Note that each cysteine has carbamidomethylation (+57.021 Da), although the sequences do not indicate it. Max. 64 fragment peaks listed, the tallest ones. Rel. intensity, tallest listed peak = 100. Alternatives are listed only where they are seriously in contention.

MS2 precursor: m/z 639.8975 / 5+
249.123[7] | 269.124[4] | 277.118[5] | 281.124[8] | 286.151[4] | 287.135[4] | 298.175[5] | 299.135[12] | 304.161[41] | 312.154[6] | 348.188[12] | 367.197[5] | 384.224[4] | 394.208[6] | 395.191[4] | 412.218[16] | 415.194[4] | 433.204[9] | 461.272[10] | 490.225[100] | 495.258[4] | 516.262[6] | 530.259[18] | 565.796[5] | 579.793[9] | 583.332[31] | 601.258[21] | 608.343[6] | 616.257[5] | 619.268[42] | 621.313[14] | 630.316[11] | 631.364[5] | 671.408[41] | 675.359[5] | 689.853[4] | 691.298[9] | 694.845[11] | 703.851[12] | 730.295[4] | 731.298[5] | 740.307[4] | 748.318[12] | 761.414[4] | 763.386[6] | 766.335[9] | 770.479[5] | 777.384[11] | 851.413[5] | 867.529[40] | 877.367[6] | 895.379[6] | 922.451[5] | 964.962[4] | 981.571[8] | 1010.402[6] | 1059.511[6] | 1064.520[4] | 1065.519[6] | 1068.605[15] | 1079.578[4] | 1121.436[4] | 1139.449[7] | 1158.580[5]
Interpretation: ISETEKYAHVTFFFNGGKEDEFEGEER
Estimated confidence: firm
PTMs: none | Formula: C143H203N35O49 | Theoretical neutral mass: 3194.4469 Da | Backbone bonds with an ion: 18 of 26 | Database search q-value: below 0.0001 | Source protein: 2,3-bisphosphoglycerate-independent phosphoglycerate mutase (gpmI, B6EHF5) | Precursor neutral mass: 3194.451 Da
Explained peaks:
304.161 → y2+
433.204 → y3+
490.225 → y4+
619.268 → y5+
766.335 → y6+
895.379 → y7+
1010.402 → y8+
1139.449 → y9+
691.298 → y12++
748.318 → y13++
851.413 → b7+
922.451 → b8+
1059.511 → b9+
530.259 → b9++
1158.580 → b10+
579.793 → b10++
630.316 → b11++
703.851 → b12++
777.384 → b13++
964.962 → b17++
286.151 → y2-H2O+
287.135 → y2-NH3+
415.194 → y3-H2O+
601.258 → y5-H2O+
877.367 → y7-H2O+
1121.436 → y9-H2O+
312.154 → b3-H2O+
621.313 → b11-H2O++
694.845 → b12-H2O++
249.123 → int. TF
277.118 → int. EF
495.258 → int. VTFF

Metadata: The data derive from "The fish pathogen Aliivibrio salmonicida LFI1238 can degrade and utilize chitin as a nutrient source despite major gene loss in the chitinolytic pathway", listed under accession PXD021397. Sample: Aliivibrio salmonicida LFI1238. Sample details: strain: LFI1238; medium: minimal medium with 1% beta-chitin as sole carbon source; time: mid-exponential phase. The proteins had been digested by trypsin. Acquisition: HCD on Q Exactive.